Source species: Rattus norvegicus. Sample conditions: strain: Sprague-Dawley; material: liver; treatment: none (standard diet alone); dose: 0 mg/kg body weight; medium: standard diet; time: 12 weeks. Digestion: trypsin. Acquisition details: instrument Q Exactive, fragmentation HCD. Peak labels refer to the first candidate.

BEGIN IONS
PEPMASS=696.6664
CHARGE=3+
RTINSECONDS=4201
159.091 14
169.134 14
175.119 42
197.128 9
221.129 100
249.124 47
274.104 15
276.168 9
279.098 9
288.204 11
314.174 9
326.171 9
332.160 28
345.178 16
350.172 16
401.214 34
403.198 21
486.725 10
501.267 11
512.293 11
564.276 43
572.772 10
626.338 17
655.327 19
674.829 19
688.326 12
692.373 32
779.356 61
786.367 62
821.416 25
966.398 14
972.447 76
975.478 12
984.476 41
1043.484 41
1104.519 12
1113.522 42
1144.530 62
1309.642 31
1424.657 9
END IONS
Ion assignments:
175.119,y1 +R
401.214,y3 +PE
564.276,y4 +Y
692.373,y5 +K
821.416,y6 +E
984.476,y7 +Y
1113.522,y8 +E
1309.642,y10 +PV
655.327,y10(2+)
1424.657,y11 +D
345.178,b3 +KTD
501.267,b5 +GV
779.356,b7 +YD
975.478,b9 +PV
1104.519,b10 +E
169.134,internal PV-28
197.128,internal PV
274.104,internal TDG
279.098,internal YD
326.171,internal PVE
Candidate sequences:
1) KTDGVYDPVEYEKYPER (99%)
Modified residues: none; Elemental formula: C94H138N22O32; Precursor mass error: -3.5 ppm; Explained intensity: 45%; Backbone bonds with an ion: 11 of 16; Species: Rattus norvegicus; Precursor neutral mass: 2086.977 Da; Order not shown by the fragments: K1-D3, G4-V5, P8-V9, P15-E16